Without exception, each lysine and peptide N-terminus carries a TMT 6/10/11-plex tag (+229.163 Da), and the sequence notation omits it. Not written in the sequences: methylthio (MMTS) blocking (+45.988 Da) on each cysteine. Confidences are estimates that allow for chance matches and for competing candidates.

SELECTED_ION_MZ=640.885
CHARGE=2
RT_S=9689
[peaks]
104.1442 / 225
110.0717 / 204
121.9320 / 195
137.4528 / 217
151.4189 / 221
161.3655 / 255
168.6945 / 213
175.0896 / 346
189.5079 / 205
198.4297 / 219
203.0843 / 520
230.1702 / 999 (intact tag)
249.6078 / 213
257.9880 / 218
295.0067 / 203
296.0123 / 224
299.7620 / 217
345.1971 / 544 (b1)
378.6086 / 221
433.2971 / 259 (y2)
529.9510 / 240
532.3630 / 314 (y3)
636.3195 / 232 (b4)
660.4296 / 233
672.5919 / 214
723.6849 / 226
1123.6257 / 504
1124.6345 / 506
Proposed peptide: DFSGLVGK (prob. 98%)
Mods: only the fixed ones
Molecular formula: C53[13C]8H99N11[15N]2O16
Monoisotopic mass: 1279.7542 Da
Backbone bonds with an ion: 4 of 7
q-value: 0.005
From protein: Glutathione S-transferase kappa 1 (GSTK1, U3KN22)
Species: Oryctolagus cuniculus
Residues the ladder does not order: F2-G4, G7-K8

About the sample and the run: Species of origin: Oryctolagus cuniculus. The digesting enzyme was trypsin. Instrument = Q Exactive; fragmentation = HCD.